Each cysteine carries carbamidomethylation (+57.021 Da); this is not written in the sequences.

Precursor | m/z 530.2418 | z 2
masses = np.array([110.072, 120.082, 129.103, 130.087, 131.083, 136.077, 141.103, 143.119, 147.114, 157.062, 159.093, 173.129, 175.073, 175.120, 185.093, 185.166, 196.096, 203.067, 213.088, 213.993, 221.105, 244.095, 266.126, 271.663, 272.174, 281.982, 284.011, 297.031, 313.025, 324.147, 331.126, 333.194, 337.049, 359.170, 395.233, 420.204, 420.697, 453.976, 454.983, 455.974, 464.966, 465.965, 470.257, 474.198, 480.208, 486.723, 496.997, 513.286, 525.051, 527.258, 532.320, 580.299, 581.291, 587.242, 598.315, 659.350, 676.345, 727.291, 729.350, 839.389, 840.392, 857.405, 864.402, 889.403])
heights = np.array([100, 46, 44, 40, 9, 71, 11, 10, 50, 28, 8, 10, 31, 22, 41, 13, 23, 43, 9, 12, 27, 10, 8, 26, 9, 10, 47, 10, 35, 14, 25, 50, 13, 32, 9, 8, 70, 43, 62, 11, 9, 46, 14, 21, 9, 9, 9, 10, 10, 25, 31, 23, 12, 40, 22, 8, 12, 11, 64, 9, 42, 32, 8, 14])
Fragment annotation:
ion	m/z
imm H	110.072
y1-18	129.103
y1-17	130.087
y1	147.114
imm W	159.093
a2	175.073
b2	203.067
b3	331.126
y2	333.194
y6-17^2+	420.697
y3	470.257
y7^2+	486.723
y4-18	580.299
y4-17	581.291
y4	598.315
b6	727.291
y5	729.350
y6-17	840.392
y6	857.405
Matches:
1. SDQMQHWK 99%
Calculated mass: 1058.4604 Da
Intensity explained: 42%
Cleavages seen: 7 of 7
From protein: Catalase (CAT, P04040)
Species: Homo sapiens
Precursor neutral mass: 1058.469 Da
Order taken from the database: none

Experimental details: The origin of the sample is Homo sapiens. Fragmentation by HCD.